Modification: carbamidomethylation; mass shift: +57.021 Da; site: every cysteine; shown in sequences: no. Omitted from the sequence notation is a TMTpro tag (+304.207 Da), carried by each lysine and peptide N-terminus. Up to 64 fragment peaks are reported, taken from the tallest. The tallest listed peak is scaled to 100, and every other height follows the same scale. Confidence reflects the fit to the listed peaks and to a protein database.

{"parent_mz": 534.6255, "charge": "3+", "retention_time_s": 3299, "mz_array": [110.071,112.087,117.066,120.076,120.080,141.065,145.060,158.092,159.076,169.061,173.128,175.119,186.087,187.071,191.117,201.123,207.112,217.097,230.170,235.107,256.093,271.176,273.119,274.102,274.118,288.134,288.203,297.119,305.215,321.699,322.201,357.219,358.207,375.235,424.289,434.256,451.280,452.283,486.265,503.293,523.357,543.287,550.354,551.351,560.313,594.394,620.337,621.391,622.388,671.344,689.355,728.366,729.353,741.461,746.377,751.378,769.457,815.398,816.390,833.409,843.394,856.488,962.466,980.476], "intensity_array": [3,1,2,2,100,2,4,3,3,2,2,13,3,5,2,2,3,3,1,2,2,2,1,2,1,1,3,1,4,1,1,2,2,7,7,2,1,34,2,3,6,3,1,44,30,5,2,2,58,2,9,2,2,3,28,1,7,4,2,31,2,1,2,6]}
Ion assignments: 175.119 = y1+, 288.203 = y2+, 375.235 = y3+, 503.293 = y4+, 560.313 = y5+, 689.355 = y6+, 746.377 = y7+, 833.409 = y8+, 980.476 = y9+, 452.283 = b1+, 551.351 = b2+, 622.388 = b3+, 769.457 = b4+, 856.488 = b5+, 158.092 = y1-NH3+, 271.176 = y2-NH3+, 358.207 = y3-NH3+, 486.265 = y4-NH3+, 543.287 = y5-NH3+, 671.344 = y6-H2O+, 728.366 = y7-H2O+, 729.353 = y7-NH3+, 815.398 = y8-H2O+, 816.390 = y8-NH3+, 962.466 = y9-H2O+, 424.289 = a1+, 523.357 = a2+, 594.394 = a3+, 741.461 = a4+, 117.066 = int(SG-CO), 145.060 = int(SG), 159.076 = int(GE-CO), 169.061 = int(GE-H2O), 173.128 = int(SL-CO), 186.087 = int(GQ), 187.071 = int(GE), 201.123 = int(SL), 207.112 = int(FS-CO), 217.097 = int(FS-H2O), 235.107 = int(FS), 256.093 = int(SGE-H2O), 273.119 = int(GQS), 274.102 = int(SGE), 112.087 = imm(R-NH3), 120.080 = imm(F), 305.215 = intact tag
Assignment: FVAFSGEGQSLR
Probability correct: 99%
Modified residues: only the fixed ones | Formula: C66[13C]7H113N17[15N]2O21 | Intensity explained: 94% | Cleavages seen: 11 of 11 | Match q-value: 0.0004 | Protein: Ubiquitin recognition factor in ER-associated degradation protein 1 (UFD1, Q92890) | Protein's organism: Homo sapiens | Measured neutral mass: 1600.855 Da | Residues whose order the peaks leave open: none

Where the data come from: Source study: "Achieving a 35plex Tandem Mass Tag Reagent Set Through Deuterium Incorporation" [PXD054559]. Sample origin: Homo sapiens. Sample details: material: cells. Digest: trypsin. Fragmented by HCD.